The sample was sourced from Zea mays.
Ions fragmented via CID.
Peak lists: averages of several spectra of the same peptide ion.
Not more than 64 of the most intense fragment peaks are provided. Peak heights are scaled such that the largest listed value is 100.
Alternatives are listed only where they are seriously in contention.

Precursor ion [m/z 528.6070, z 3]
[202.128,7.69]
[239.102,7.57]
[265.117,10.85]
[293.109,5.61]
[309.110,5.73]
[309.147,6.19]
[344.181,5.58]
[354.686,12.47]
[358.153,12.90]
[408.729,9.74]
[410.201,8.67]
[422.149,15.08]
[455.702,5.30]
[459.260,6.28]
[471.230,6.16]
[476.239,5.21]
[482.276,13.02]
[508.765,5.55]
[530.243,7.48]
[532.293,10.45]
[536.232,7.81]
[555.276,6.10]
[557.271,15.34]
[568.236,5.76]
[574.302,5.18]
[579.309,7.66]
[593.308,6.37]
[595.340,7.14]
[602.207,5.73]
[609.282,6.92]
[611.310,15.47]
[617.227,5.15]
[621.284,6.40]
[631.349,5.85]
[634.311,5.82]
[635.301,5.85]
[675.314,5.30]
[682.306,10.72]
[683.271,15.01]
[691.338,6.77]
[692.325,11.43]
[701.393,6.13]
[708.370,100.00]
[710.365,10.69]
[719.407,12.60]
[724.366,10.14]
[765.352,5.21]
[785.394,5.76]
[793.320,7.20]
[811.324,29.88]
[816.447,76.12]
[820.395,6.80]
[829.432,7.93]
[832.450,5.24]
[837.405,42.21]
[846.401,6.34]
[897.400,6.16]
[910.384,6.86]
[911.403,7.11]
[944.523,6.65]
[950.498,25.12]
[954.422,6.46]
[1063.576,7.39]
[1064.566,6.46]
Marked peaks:
482.276 → y4
611.310 → y5 +E
708.370 → y6 +P
354.686 → y6^2
837.405 → y7 +E
950.498 → y8 +I
1063.576 → y9 +L
532.293 → y9^2
293.109 → b2 +YE
422.149 → b3 +E
634.311 → b5 +VL
593.308 → y5-18
691.338 → y6-17
820.395 → y7-17
410.201 → y7-18^2
265.117 → a2
358.153 → int(EEV)
1064.566 → y9+i
Possible peptides:
* YEEVLIEPEAHVR, very high
Intensity explained: 42%